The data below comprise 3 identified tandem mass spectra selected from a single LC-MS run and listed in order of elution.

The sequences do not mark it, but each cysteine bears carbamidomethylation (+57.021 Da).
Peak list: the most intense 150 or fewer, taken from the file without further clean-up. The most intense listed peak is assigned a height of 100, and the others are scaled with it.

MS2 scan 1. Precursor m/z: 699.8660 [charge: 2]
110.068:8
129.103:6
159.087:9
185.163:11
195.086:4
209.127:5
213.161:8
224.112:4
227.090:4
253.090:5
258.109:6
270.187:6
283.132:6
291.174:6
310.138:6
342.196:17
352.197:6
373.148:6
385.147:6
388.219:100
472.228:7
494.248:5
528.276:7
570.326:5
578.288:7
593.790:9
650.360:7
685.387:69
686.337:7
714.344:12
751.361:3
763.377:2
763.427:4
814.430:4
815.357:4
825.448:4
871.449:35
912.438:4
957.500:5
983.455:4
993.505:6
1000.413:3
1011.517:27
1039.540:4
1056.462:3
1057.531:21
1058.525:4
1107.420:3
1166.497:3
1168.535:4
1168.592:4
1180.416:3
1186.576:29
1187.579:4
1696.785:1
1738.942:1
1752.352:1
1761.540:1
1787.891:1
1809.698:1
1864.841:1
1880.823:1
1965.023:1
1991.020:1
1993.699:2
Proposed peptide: VLEWGEPTVPSGK
Estimated confidence: high
Other possibilities: none
Theoretical neutral mass: 1397.7191 Da
Share of listed intensity explained: 68%
Fragment matches: 388.22 is y4 | 685.39 is y7 +PTV | 814.43 is y8 +E | 871.45 is y9 +G | 1057.53 is y10 +W | 1186.58 is y11 +E | 593.79 is y11 2+ | 213.16 is b2 +VL | 342.20 is b3 +E | 528.28 is b4 +W | 714.34 is b6 +GE | 912.44 is b8 +PT | 1011.52 is b9 +V | 129.10 is y1-H2O | 570.33 is y6-H2O | 993.51 is b9-H2O | 185.16 is a2 | 373.15 is internal-EWG | 1058.53 is y10 M+1 | 1187.58 is y11 M+1

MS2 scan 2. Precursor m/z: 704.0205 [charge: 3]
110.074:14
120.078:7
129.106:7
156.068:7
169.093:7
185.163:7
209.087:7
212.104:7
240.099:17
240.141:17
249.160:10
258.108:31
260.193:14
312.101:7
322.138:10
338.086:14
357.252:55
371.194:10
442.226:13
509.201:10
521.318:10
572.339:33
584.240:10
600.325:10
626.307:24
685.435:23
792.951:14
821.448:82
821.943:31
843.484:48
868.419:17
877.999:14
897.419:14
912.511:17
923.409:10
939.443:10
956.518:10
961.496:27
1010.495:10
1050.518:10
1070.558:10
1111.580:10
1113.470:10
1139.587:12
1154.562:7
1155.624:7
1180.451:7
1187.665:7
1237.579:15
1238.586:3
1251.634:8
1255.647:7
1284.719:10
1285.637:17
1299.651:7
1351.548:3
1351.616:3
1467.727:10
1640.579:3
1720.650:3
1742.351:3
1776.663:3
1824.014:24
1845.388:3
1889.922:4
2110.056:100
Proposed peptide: TSS[+79.9663]LGGSRPSSGLSALSQPLK
Estimated confidence: fairly high
Other possibilities: none
Theoretical neutral mass: 2109.0467 Da
Share of listed intensity explained: 57%
Fragment matches: 260.19 is y2 +LK | 357.25 is y3 +P | 572.34 is y5 +SQ | 685.44 is y6 +L | 843.48 is y8 +SA | 1187.67 is y12 | 1284.72 is y13 +P | 792.95 is y16 2+ +GSR | 821.45 is y17 2+ +G | 878.00 is y18 2+ +L | 961.50 is y19 2+ +S[+79.9663] | 923.41 is b9 | 1824.01 is y19-H3PO4 | 912.51 is y19-H3PO4 2+ | 258.11 is b3-H3PO4 | 371.19 is b4-H3PO4 | 868.42 is b18-H2O 2+ | 2110.06 is precursor | 821.94 is y17 2+ M+1

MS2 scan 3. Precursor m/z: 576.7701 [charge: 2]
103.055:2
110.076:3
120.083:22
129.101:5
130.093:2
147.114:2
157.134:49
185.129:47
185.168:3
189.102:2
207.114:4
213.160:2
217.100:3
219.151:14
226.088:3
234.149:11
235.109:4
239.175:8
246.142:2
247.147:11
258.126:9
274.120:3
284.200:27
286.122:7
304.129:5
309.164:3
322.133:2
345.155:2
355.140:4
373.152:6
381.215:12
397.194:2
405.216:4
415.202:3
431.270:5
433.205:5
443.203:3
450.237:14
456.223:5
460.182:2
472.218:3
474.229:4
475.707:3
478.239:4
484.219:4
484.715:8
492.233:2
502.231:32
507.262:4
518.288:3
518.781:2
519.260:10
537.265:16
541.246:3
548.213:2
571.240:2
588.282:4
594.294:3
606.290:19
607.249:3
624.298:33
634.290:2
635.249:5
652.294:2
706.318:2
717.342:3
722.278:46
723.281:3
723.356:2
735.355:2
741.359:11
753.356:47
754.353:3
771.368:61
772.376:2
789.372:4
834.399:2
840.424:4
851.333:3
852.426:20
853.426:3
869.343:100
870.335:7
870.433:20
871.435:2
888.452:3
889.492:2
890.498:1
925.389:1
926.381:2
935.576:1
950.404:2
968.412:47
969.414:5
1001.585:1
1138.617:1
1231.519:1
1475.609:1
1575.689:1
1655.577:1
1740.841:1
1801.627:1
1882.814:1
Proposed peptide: ALVFSSS[+79.9663]FSK
Estimated confidence: high
Other possibilities: none
Theoretical neutral mass: 1151.5264 Da
Share of listed intensity explained: 66%
Fragment matches: 147.11 is y1 +K | 234.15 is y2 +S | 381.22 is y3 +F | 548.21 is y4 +S[+79.9663] | 635.25 is y5 +S | 722.28 is y6 +S | 869.34 is y7 +F | 968.41 is y8 +V | 484.72 is y8 2+ | 541.25 is y9 2+ +L | 185.13 is b2 +AL | 284.20 is b3 +V | 431.27 is b4 +F | 518.29 is b5 +S | 129.10 is y1-H2O | 450.24 is y4-H3PO4 | 537.27 is y5-H3PO4 | 624.30 is y6-H3PO4 | 771.37 is y7-H3PO4 | 851.33 is y7-H2O | 870.43 is y8-H3PO4 | 950.40 is y8-H2O | 475.71 is y8-H2O 2+ | 157.13 is a2 | 207.11 is internal-FS-CO | 213.16 is internal-LV | 217.10 is internal-FS-H2O | 219.15 is internal-VF-CO | 235.11 is internal-FS | 247.15 is internal-VF | 120.08 is imm. F | 723.28 is y6 M+1 | 772.38 is y7-H3PO4 M+1 | 871.44 is y8-H3PO4 M+1 | 969.41 is y8 M+1

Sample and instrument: Conditions of this sample: organism: Hordeum vulgare; strain: Golden Promise; material: embryo; extract: phosphopeptide enrichment (HAMMOC, titania). The sample was digested using trypsin. The instrument was TripleTOF 5600.